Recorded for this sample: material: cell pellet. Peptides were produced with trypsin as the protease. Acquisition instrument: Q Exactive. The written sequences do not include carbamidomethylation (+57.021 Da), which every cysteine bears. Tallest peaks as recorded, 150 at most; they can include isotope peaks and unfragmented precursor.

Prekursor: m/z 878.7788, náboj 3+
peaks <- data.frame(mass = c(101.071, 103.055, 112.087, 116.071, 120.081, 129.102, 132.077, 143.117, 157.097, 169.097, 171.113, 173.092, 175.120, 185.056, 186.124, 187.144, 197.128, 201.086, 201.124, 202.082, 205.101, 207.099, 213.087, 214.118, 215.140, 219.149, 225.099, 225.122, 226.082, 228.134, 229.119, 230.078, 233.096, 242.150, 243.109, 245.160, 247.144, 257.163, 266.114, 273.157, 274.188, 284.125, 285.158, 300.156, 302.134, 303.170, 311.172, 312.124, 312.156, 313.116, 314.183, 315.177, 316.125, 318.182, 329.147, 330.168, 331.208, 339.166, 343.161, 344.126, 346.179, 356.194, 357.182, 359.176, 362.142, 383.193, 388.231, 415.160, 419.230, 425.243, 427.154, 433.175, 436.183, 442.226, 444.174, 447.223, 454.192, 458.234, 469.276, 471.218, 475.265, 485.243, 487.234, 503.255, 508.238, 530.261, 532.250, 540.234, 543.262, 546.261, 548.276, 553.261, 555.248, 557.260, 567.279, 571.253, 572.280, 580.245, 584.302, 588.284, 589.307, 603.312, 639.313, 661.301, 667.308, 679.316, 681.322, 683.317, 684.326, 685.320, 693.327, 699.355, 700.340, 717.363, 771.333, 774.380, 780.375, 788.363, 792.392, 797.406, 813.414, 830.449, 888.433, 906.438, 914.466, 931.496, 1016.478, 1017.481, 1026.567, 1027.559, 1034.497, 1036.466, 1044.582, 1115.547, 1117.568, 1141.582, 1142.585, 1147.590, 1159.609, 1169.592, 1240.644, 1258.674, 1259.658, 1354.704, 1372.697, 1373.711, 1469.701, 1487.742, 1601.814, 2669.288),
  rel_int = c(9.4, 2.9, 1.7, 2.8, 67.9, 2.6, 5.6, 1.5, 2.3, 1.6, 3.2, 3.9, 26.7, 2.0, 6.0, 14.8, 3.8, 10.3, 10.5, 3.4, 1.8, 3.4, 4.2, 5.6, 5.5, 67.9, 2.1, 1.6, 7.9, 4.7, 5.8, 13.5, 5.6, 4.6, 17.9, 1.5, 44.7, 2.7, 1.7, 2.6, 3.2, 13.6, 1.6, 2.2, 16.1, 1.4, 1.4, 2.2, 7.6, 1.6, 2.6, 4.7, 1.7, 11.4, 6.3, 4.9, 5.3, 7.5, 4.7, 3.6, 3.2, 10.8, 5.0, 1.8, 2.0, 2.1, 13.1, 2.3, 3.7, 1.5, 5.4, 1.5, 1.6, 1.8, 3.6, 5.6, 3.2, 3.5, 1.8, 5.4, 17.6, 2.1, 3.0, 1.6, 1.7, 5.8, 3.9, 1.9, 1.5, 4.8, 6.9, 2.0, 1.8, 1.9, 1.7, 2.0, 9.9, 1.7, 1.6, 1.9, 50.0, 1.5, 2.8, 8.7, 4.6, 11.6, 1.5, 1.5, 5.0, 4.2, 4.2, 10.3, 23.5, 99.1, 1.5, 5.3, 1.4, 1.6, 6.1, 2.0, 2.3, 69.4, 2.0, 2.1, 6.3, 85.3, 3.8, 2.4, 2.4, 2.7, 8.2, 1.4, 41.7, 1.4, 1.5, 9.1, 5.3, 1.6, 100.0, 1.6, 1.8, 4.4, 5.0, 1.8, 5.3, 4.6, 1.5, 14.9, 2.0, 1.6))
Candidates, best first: {"FVAETMLNQLDNVDLTIQNSGGVR": 0.99}
Modifications: none
Chemical formula: C112H184N32O39S
Theoretical neutral mass: 2633.3119 Da
Precursor mass error: +1.0 ppm
Share of listed intensity explained: 85%
Bonds covered: 21 of 23
Source protein: NAD nucleotidase (nadN, A0AAE6ISJ6)
Position in protein: 414-437
Precursor neutral mass: 2633.315 Da
Explained peaks: 101.07 -> Imm-Q; 112.09 -> Imm-R-NH3; 120.08 -> Imm-F; 129.10 -> internal GV-CO; 143.12 -> internal VA-CO; 157.10 -> internal GV; 171.11 -> internal VA; 173.09 -> internal AE-CO; 175.12 -> y1; 186.12 -> internal NV-CO; 187.14 -> internal LT-CO; 197.13 -> internal LT-H2O; 201.09 -> internal AE; 201.12 -> internal LD-CO; 202.08 -> internal NS; 205.10 -> internal TM-CO; 214.12 -> internal NV; 215.14 -> internal LT; 219.15 -> a2; 228.13 -> internal LN; 229.12 -> internal LD; 230.08 -> internal DN; 233.10 -> internal TM; 242.15 -> internal QL; 243.11 -> internal NQ; 247.14 -> b2; 257.16 -> y2-NH3; 274.19 -> y2; 284.13 -> internal AET-H2O; 300.16 -> internal VAE; 302.13 -> internal AET; 312.16 -> internal DLT-H2O; 314.18 -> y3-NH3; 316.13 -> internal NSGG; 318.18 -> b3; 329.15 -> internal DNV; 330.17 -> internal DLT; 331.21 -> y3; 343.16 -> internal LDN; 346.18 -> internal TML; 356.19 -> internal LNQ; 359.18 -> internal MLN; 388.23 -> y4; 419.23 -> a4; 433.18 -> internal AETM; 444.17 -> internal DNVD; 447.22 -> b4; 458.23 -> y5-NH3; 469.28 -> internal LNQL; 471.22 -> internal NQLD; 475.27 -> y5; 487.23 -> internal MLNQ; 530.26 -> b5-H2O; 548.28 -> b5; 572.28 -> y6-NH3; 589.31 -> y6; 661.30 -> b6-H2O; 679.32 -> b6; 699.36 -> y7-H2O; 700.34 -> y7-NH3; 717.36 -> y7; 774.38 -> b7-H2O; 792.39 -> b7; 813.41 -> y8-NH3; 830.45 -> y8; 888.43 -> b8-H2O; 906.44 -> b8; 914.47 -> y9-NH3; 931.50 -> y9; 1016.48 -> b9-H2O; 1017.48 -> b9-H2O isotope; 1026.57 -> y10-H2O; 1027.56 -> y10-NH3; 1034.50 -> b9; 1044.58 -> y10; 1147.59 -> b10; 1159.61 -> y11; 1258.67 -> y12; 1354.70 -> y13-H2O; 1487.74 -> y14